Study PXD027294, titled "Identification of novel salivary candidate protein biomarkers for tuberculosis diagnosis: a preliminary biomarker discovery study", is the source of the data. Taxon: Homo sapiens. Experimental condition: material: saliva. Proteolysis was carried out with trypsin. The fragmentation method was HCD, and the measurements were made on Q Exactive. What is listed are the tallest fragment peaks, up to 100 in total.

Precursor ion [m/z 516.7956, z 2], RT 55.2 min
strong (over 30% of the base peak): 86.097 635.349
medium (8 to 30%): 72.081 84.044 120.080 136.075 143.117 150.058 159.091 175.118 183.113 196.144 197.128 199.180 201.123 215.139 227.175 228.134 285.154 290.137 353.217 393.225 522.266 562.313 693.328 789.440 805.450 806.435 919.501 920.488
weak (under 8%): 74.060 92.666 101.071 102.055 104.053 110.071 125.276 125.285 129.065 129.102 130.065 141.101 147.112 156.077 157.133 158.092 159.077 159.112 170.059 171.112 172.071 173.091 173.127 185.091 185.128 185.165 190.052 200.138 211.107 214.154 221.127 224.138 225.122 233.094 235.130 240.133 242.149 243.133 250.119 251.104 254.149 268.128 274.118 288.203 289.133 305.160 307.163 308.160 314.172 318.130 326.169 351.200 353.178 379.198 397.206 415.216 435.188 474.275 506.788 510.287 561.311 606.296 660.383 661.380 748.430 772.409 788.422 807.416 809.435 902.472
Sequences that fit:
  INGIIEAFR (99%)
Elemental formula: C47H77N13O13 | Error: +0.3 ppm | Backbone bonds with an ion: 7 of 8 | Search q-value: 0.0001 | Protein's organism: Homo sapiens | Order not shown by the fragments: A7-F8
Marked peaks: 86.097: L/I immonium; 635.349: y5; 805.450: y7; 175.118: y1; 120.080: F immonium; 919.501: y8; 285.154: b3; 522.266: y4; 393.225: y3; 228.134: b2; 84.044: E-H2O immonium; 211.107: b2-NH3; 305.160: y2-NH3; 158.092: y1-NH3; 748.430: y6; 788.422: y7-NH3; 102.055: E immonium; 268.128: b3-NH3; 314.172: int(IEA); 200.138: a2; 902.472: y8-NH3